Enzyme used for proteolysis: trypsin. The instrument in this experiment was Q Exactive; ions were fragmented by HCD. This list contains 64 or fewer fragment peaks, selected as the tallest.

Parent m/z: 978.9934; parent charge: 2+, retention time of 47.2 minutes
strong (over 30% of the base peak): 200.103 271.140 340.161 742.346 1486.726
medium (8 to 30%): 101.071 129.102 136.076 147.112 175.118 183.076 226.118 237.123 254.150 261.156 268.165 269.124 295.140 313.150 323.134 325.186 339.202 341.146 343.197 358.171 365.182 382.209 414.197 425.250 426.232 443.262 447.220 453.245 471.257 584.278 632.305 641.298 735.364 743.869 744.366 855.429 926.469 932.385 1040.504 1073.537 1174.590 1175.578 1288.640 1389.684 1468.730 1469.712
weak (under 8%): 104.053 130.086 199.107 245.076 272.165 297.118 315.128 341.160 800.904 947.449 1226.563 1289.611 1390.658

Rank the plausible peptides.
AQASLPTNTFAITGHGENK - 99%

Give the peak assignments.
101.071 Q immonium, 129.102 y1-H2O+, 130.086 y1-NH3+, 147.112 y1+, 183.076 b2-NH3+, 199.107 int(PT), 200.103 b2+, 261.156 y2+, 271.140 b3+, 295.140 int(PTN-H2O), 313.150 int(PTN), 340.161 b4-H2O+, 341.146 b4-NH3+, 343.197 int(AITG), 358.171 b4+, 414.197 int(PTNT), 426.232 int(LPTN), 443.262 a5+, 447.220 y4+, 453.245 b5-H2O+, 471.257 b5+, 584.278 y5+, 632.305 int(PTNTFA), 641.298 y6+, 742.346 y7+, 743.869 y14++, 744.366 y14++ M+1, 855.429 y8+, 926.469 y9+, 1073.537 y10+, 1174.590 y11+, 1389.684 y13+, 1469.712 y14-NH3+, 1486.726 y14+

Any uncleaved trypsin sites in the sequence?
Zero.

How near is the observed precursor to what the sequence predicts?
Calculation gives m/z 978.9923, hence an error of +1.1 ppm.

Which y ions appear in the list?
y1, y2, y4, y5, y6, y7, y8, y9, y10, y11, y13 and y14.